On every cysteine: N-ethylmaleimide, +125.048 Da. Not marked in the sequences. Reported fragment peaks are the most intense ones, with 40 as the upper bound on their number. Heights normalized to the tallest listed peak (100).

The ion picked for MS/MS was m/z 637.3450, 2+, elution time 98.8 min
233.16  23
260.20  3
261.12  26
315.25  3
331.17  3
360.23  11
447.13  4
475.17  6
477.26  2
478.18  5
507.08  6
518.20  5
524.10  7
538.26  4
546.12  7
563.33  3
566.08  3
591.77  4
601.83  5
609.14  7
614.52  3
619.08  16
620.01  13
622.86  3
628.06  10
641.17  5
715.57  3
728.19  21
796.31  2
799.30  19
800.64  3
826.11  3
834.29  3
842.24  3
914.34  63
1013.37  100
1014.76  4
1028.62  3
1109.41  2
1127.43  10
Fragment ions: y9 = 1013.37; y8 = 914.34; b2 = 261.12; a2 = 233.16; y6 = 728.19; y7 = 799.30; b3 = 360.23; b10 = 1127.43; precursor-18^2 = 628.06; b5 = 546.12; b4 = 475.17; y9^2 = 507.08; a5 = 518.20; y4 = 478.18; y5 = 641.17; a4 = 447.13; y3 = 331.17; y2 = 260.20; b7 = 796.31
Putative peptide: FLVDASYFAIK [99%]
Modified residues: none
Monoisotopic mass: 1272.6754 Da
Mass error: +0.0 ppm
Share of listed intensity explained: 77%
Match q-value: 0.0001

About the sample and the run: Protein cleavage by trypsin. Run on Orbitrap Fusion Lumos, fragmented with CID. Fragment tolerance: 0.5 m/z.